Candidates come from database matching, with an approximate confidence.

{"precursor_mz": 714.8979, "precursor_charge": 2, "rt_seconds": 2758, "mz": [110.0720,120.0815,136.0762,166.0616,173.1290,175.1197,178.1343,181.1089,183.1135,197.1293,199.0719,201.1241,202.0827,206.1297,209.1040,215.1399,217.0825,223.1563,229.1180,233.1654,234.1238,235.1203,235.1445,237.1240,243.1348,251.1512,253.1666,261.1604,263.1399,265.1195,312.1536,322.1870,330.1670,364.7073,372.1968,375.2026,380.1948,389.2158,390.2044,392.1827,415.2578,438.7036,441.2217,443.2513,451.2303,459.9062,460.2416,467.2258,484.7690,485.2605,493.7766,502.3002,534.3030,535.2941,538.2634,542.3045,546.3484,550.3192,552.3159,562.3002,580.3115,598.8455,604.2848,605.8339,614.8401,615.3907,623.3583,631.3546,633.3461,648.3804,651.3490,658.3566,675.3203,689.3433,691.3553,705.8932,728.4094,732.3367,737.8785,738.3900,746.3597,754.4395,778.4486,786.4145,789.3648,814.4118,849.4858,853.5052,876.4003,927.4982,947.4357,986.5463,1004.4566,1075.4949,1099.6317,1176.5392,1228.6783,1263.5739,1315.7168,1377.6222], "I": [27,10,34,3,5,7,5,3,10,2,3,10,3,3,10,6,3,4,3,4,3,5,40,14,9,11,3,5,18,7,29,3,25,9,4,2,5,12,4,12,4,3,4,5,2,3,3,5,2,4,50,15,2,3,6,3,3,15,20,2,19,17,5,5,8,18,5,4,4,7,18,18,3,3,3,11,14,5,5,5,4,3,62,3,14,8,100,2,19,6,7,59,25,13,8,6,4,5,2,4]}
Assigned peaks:
389.2158 → y3 +RVD
502.3002 → y4 +L
615.3907 → y5 +I
778.4486 → y6 +Y
849.4858 → y7 +A
986.5463 → y8 +H
493.7766 → y8++
1099.6317 → y9 +L
550.3192 → y9++
1228.6783 → y10 +E
614.8401 → y10++
1315.7168 → y11 +S
658.3566 → y11++
201.1241 → b2 +LS
330.1670 → b3 +E
443.2513 → b4 +L
580.3115 → b5 +H
651.3490 → b6 +A
814.4118 → b7 +Y
927.4982 → b8 +I
598.8455 → b10++ +LR
648.3804 → b11++ +V
484.7690 → y8-H2O++
485.2605 → y8-NH3++
605.8339 → y10-H2O++
183.1135 → b2-H2O
312.1536 → b3-H2O
562.3002 → b5-H2O
173.1290 → a2
415.2578 → a4
552.3159 → a5
623.3583 → a6
786.4145 → a7
705.8932 → precursor-H2O++
181.1089 → int. HA-CO
199.0719 → int. SE-H2O
209.1040 → int. HA
215.1399 → int. EL-CO
217.0825 → int. SE
223.1563 → int. LH-CO
243.1348 → int. EL
251.1512 → int. LH
322.1870 → int. LHA
380.1948 → int. ELH
451.2303 → int. ELHA
467.2258 → int. SELH
110.0720 → immonium H
136.0762 → immonium Y
Proposed sequence: LSELHAYILRVD
Confidence in the match: 0.99
Matched intensity: 67% | Bonds covered: 11 of 11 | Protein match: Hemoglobin subunit zeta (HBZ, P02008) | Residues: 84-95 | Neutral mass: 1427.781 Da

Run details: Sampled organism(s): Homo sapiens. MS/MS fragmentation: HCD.